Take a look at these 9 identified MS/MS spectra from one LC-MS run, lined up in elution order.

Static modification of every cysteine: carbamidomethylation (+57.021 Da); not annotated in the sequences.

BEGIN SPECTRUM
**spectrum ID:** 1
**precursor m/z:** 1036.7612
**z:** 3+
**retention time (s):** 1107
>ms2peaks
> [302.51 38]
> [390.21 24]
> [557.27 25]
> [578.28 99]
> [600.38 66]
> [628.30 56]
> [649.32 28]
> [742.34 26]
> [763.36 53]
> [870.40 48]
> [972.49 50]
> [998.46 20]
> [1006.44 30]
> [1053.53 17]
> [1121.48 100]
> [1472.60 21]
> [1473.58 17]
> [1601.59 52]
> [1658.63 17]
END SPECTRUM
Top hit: RAEEAANQQDDDEEGNDVDNENASTSQR picked at isotope +1 0.85
Mods: none | Bond coverage: 13 of 27
Annotated peaks: 390.21 [y3], 557.27 [b5], 578.28 [y5], 628.30 [b6], 649.32 [y6], 742.34 [b7], 763.36 [y7], 870.40 [b8], 998.46 [b9], 1006.44 [y9], 1121.48 [y10], 1472.60 [b13], 1658.63 [b15]

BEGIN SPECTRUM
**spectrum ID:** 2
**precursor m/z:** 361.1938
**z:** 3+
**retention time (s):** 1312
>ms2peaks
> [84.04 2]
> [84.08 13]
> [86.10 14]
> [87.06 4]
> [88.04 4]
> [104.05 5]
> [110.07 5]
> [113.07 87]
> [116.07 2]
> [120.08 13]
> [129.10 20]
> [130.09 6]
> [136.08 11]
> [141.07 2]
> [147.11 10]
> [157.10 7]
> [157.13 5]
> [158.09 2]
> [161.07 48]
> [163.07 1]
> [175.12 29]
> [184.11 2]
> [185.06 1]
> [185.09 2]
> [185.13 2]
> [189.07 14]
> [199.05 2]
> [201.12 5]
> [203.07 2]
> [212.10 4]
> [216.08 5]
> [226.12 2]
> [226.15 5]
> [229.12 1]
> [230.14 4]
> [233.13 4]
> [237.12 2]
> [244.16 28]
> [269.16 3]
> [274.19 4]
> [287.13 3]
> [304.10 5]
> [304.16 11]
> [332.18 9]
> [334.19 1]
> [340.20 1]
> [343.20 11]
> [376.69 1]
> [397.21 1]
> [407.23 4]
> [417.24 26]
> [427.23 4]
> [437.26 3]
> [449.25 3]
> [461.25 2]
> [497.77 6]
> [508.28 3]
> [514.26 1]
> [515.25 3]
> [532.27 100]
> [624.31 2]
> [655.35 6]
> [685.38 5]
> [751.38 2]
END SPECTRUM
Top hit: SPNKFTYPK 0.99
Mods: none | Bond coverage: 7 of 8
Annotated peaks: 84.08 [imm. K-NH3], 87.06 [imm. N], 120.08 [imm. F], 129.10 [y1-H2O], 130.09 [y1-NH3], 136.08 [imm. Y], 147.11 [y1], 157.10 [a2], 185.09 [b2], 226.15 [y2-H2O], 244.16 [y2], 332.18 [y8+++], 407.23 [y3], 427.23 [b4], 449.25 [y7++], 497.77 [y8++], 508.28 [y4], 655.35 [y5]

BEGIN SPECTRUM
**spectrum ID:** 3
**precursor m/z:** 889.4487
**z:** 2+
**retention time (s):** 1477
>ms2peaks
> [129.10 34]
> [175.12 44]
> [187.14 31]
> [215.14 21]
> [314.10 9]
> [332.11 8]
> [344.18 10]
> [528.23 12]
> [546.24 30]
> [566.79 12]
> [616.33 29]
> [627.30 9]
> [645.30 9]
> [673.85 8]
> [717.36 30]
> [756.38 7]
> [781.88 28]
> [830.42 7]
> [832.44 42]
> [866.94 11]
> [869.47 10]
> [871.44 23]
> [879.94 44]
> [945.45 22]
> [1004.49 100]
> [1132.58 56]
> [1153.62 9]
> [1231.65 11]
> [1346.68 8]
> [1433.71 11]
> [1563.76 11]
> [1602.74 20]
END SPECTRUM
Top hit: TLESDVKGDTSGHFKR picked at isotope +1 0.99
Mods: none | Bond coverage: 9 of 15
Annotated peaks: 175.12 [y1], 187.14 [a2], 215.14 [b2], 314.10 [internal ESD-H2O], 332.11 [internal ESD], 344.18 [b3], 528.23 [b5-H2O], 546.24 [b5], 566.79 [y10++], 616.33 [y11++], 627.30 [b6-H2O], 645.30 [b6], 717.36 [y13++], 781.88 [y14++], 830.42 [b8], 832.44 [y7], 879.94 [p-H2O++], 945.45 [b9], 1004.49 [y9], 1132.58 [y10], 1231.65 [y11], 1346.68 [y12], 1433.71 [y13]

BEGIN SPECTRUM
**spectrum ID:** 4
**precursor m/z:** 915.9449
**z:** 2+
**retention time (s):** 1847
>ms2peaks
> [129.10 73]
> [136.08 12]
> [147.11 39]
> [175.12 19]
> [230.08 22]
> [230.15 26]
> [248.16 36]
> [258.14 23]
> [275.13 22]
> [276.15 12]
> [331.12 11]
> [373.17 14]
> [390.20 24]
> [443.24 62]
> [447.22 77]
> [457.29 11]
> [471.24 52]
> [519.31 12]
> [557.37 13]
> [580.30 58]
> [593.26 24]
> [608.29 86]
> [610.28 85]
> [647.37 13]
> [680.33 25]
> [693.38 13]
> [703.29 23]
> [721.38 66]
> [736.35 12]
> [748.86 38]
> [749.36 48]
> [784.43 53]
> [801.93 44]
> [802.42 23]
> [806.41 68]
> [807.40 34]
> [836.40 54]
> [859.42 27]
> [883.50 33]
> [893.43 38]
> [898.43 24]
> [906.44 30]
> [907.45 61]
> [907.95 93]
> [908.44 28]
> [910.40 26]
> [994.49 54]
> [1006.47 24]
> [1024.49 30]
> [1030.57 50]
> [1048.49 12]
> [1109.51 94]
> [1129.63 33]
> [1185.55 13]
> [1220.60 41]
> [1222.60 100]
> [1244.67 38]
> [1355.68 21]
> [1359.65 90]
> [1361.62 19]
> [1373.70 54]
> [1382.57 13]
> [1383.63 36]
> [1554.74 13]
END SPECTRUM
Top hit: IGYHHIDTSPVYGNEK picked at isotope +1 0.99
Mods: none | Bond coverage: 12 of 15
Annotated peaks: 129.10 [y1-H2O], 136.08 [imm. Y], 147.11 [y1], 258.14 [y2-H2O], 275.13 [internal HH], 276.15 [y2], 373.17 [y3-NH3], 390.20 [y3], 443.24 [a4], 447.22 [y4], 471.24 [b4], 580.30 [a5], 593.26 [y5-NH3], 608.29 [b5], 610.28 [y5], 680.33 [y12++], 693.38 [a6], 721.38 [b6], 748.86 [y13++], 749.36 [y13++ M+1], 806.41 [y7], 836.40 [b7], 893.43 [y8], 906.44 [p-H2O++], 994.49 [y9], 1006.47 [b9-H2O], 1024.49 [b9], 1109.51 [y10], 1220.60 [b11], 1222.60 [y11], 1359.65 [y12], 1554.74 [b14]

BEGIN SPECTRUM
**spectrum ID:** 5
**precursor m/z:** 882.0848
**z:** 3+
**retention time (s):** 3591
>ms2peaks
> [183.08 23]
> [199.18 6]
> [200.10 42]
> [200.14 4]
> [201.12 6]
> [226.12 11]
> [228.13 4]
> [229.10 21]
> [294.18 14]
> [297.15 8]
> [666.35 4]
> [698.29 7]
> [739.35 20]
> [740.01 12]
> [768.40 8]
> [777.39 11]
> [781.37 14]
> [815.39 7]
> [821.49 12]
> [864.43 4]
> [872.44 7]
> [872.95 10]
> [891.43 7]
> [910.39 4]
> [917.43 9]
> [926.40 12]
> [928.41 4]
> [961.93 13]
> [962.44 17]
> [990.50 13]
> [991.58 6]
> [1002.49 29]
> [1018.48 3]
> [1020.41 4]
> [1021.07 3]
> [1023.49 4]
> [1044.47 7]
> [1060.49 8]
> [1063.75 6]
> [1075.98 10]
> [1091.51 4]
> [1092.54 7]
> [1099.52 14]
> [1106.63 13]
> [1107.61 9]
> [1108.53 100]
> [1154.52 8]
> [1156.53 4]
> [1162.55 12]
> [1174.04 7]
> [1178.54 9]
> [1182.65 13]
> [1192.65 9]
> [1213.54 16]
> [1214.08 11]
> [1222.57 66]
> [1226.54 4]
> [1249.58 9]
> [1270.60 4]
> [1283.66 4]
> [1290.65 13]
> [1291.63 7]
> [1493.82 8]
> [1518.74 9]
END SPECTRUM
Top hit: AQPMPDGLAEDIDKGDVNPRDDFK picked at isotope +1 0.99
Mods: none | Bond coverage: 13 of 23
Annotated peaks: 183.08 [b2-NH3], 200.10 [b2], 226.12 [internal QP], 229.10 [internal PM], 294.18 [y2], 297.15 [b3], 777.39 [y6], 891.43 [y7], 917.43 [y16++], 990.50 [y8], 1002.49 [y18++], 1060.49 [b20++], 1099.52 [y20-H2O++], 1108.53 [y20++], 1162.55 [y10], 1174.04 [y21++], 1214.08 [y22-NH3++], 1222.57 [y22++], 1290.65 [y11], 1518.74 [y13]

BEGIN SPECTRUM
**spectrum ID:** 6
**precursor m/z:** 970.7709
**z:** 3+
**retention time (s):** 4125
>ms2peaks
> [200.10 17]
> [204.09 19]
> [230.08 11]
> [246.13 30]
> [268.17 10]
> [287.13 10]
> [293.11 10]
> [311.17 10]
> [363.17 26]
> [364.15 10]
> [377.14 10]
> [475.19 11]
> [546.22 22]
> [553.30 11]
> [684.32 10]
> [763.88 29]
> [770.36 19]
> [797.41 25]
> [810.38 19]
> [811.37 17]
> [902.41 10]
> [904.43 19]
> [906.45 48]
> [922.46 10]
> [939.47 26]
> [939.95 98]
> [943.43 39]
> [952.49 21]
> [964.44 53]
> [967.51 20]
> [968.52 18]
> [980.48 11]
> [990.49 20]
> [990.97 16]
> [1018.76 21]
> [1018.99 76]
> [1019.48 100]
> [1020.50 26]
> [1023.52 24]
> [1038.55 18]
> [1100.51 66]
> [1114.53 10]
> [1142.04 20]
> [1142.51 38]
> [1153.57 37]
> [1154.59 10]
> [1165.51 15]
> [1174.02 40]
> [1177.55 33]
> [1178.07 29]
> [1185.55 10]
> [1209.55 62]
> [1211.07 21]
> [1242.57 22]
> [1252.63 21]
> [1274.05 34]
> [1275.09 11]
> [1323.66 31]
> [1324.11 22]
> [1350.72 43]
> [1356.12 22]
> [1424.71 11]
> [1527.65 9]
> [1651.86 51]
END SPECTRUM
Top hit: QAYEAM[+15.9949]YGTPLEEELRSDTSGNFER picked at isotope +1 0.90
Mods: oxidation on M6 | Bond coverage: 10 of 24
Annotated peaks: 200.10 [b2], 287.13 [y2-NH3], 363.17 [b3], 364.15 [internal AYE], 475.19 [b4-NH3], 546.22 [b5-NH3], 770.36 [y13++], 810.38 [y7], 939.95 [y16++], 964.44 [p-H2O+++], 990.49 [y17++], 1018.99 [y18++], 1100.51 [y19++], 1165.51 [y20-NH3++], 1174.02 [y20++], 1177.55 [y21-CH4SO++], 1209.55 [y21++], 1274.05 [y22++]

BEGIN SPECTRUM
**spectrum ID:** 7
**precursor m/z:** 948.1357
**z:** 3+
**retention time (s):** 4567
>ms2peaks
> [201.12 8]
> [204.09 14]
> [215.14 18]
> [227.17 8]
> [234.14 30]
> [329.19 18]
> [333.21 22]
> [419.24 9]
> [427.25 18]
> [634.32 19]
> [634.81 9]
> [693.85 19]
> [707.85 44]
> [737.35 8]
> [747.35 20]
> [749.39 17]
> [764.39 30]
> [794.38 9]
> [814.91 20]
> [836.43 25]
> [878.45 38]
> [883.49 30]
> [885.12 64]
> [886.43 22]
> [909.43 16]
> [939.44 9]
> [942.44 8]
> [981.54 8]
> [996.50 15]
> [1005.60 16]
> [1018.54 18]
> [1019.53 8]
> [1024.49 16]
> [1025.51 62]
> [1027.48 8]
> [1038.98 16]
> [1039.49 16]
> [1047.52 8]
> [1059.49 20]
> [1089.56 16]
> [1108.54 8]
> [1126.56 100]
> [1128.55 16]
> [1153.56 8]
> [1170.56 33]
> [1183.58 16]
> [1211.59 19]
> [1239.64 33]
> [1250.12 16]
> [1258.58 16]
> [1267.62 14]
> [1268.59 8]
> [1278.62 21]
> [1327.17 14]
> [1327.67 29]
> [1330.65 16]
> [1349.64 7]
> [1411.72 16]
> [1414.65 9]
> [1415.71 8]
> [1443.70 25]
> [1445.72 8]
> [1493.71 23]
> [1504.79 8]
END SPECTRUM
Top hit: GMPGPNNTRVPNYGFITFEDTTVVSK picked at isotope +1 0.85
Mods: none | Bond coverage: 11 of 25
Annotated peaks: 234.14 [y2], 333.21 [y3], 749.39 [y7], 878.45 [y8], 885.12 [y24+++], 996.50 [a10], 1024.49 [b10], 1025.51 [y9], 1108.54 [y10-H2O], 1126.56 [y10], 1239.64 [y11], 1250.12 [y22++], 1278.62 [y23++], 1327.17 [y24++], 1327.67 [y24++ M+1]

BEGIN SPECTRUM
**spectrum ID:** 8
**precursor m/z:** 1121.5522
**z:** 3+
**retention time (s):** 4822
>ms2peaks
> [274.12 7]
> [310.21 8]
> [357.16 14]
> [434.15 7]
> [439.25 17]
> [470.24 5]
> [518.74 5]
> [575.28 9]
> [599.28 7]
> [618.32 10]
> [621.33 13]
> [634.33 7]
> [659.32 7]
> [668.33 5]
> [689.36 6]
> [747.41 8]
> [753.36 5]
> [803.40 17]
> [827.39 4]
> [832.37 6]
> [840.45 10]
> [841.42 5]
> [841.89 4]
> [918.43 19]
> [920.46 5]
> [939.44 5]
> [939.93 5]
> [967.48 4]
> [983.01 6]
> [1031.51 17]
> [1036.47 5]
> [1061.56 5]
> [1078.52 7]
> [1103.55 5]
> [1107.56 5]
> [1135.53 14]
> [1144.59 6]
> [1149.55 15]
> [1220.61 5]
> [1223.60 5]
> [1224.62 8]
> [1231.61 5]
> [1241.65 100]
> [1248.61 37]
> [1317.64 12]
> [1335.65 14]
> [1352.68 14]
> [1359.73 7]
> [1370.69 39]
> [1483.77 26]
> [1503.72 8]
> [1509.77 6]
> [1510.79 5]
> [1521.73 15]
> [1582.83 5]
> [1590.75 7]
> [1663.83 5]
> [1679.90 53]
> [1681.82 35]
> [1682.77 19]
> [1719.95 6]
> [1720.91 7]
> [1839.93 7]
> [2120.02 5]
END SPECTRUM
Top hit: IPNAHTIGCNAVSWCPVIEPILDNASQQQK picked at isotope +2 0.99
Mods: only the fixed ones | Bond coverage: 18 of 29
Annotated peaks: 274.12 [internal SW], 310.21 [internal PVI], 357.16 [internal CPV], 434.15 [internal SWC], 439.25 [internal PVIE], 470.24 [internal CPVI], 575.28 [b11++], 618.32 [y5], 621.33 [y11++], 634.33 [b6], 659.32 [b13-H2O++], 668.33 [b13++], 689.36 [y6], 747.41 [b7], 803.40 [y7], 832.37 [b15-H2O++], 840.45 [y15++], 918.43 [y8], 920.46 [y16++], 939.44 [b17++], 1031.51 [y9], 1078.52 [b10], 1144.59 [y10], 1149.55 [b11], 1220.61 [a12], 1224.62 [y11-NH3], 1241.65 [y11], 1248.61 [b12], 1317.64 [b13-H2O], 1335.65 [b13], 1352.68 [y12-H2O], 1370.69 [y12], 1483.77 [y13], 1503.72 [b14-H2O], 1521.73 [b14], 1582.83 [y14], 1679.90 [y15], 1839.93 [y16], 2120.02 [b19]

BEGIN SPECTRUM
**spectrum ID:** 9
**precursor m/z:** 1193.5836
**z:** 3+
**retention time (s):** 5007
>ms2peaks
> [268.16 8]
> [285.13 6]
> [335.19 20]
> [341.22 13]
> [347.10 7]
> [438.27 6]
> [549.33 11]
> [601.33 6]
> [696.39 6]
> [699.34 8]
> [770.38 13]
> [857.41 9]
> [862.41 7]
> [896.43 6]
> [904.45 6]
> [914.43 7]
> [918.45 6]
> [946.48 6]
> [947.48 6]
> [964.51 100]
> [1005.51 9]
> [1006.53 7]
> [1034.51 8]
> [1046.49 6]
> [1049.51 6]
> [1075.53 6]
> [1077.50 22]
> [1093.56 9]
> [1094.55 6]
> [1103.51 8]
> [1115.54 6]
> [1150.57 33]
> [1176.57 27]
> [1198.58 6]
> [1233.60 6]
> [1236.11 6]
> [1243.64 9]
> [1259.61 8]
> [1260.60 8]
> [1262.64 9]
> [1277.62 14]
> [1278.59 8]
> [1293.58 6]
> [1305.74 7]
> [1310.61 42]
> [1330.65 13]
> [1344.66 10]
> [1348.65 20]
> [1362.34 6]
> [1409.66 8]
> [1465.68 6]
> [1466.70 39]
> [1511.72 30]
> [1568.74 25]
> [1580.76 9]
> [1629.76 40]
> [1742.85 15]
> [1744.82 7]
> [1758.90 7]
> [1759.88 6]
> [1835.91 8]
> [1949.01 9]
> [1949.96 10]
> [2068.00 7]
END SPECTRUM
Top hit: FHVDSLASGYVTAYGPGLIYGVCGEPGNFTISTK picked at isotope +1 0.99
Mods: only the fixed ones | Bond coverage: 22 of 33
Annotated peaks: 268.16 [internal PGL], 285.13 [b2], 335.19 [y3], 347.10 [internal CGE], 549.33 [y5], 601.33 [internal PGLIYG], 696.39 [y6], 699.34 [b6], 770.38 [b7], 857.41 [b8], 896.43 [b9-H2O], 914.43 [b9], 918.45 [b18++], 947.48 [y9-NH3], 964.51 [y9], 1005.51 [y19++], 1049.51 [a10], 1075.53 [y10-H2O], 1077.50 [b10], 1093.56 [y10], 1115.54 [y21++], 1150.57 [y11], 1176.57 [b11], 1259.61 [b12-H2O], 1277.62 [b12], 1293.58 [y12-NH3], 1310.61 [y12], 1330.65 [b13-H2O], 1348.65 [b13], 1409.66 [y13], 1466.70 [y14], 1511.72 [b14], 1568.74 [b15], 1629.76 [y15], 1742.85 [y16], 1835.91 [b18], 1949.01 [b19]

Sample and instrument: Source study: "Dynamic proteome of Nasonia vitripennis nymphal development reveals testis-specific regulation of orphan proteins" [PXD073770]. The sample was sourced from Nasonia vitripennis. enzyme=trypsin. Instrument for these spectra: Q Exactive HF.